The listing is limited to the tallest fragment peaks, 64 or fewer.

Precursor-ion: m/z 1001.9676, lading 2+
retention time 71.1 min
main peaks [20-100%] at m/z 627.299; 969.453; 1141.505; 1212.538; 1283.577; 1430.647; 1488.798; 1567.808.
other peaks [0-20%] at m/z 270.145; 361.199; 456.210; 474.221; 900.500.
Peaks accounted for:
361.199: y2 +WR
627.299: y4 +HE
969.453: y7 +VQD
1141.505: y9 +GD
1212.538: y10 +A
1283.577: y11 +A
1430.647: y12 +F
474.221: b5
270.145: b3-H2O
456.210: b5-H2O
Likeliest peptide: TSVEGVFAAGDVQDHEWR (strong)
Theoretical neutral mass: 2001.9181 Da
Bonds covered: 8 of 17
Protein's organism: Cajanus cajan
Order taken from the database: T1-G5, G10-D11, V12-D14, H15-E16, W17-R18

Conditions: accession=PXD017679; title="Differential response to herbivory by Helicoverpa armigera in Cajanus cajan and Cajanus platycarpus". Biological source: Cajanus cajan. The sample: material: leaf. Digestion enzyme: trypsin. Acquired on Q Exactive HF.